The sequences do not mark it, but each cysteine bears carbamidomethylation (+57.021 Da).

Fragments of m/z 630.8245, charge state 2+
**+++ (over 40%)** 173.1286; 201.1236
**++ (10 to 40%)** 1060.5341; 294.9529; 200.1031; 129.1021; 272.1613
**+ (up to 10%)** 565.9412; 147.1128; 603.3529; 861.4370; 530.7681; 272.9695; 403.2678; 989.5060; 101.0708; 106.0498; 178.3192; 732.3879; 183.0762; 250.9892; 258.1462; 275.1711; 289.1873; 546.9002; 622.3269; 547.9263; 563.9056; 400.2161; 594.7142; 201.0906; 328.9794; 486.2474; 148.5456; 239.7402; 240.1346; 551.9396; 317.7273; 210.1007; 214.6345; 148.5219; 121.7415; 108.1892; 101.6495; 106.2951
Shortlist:
#1 TVAQEEAEKQK [0.99]
Mods: none; Calculated mass: 1259.6357 Da; Cleavages seen: 8 of 10; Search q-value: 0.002; Precursor neutral mass: 1259.634 Da
Ions assigned: imm. Q (101.0708) | y1-18 (129.1021) | y1 (147.1128) | a2 (173.1286) | int. AQ (200.1031) | b2 (201.1236) | y2-17 (258.1462) | b3 (272.1613) | y2 (275.1711) | b4 (400.2161) | y3 (403.2678) | y8-18^2+ (486.2474) | y9^2+ (530.7681) | y5 (603.3529) | y6 (732.3879) | y7 (861.4370) | y8 (989.5060) | y9 (1060.5341)

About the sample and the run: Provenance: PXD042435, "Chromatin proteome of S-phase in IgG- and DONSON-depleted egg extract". The sample under study is from Xenopus laevis. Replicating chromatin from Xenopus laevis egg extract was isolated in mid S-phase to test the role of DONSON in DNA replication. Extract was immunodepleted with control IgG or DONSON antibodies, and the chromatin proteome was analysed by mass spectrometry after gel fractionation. The sample: material: egg extract replicating chromatin; fraction: band 02. Proteins were proteolysed with trypsin. These spectra were measured on Orbitrap Fusion Lumos.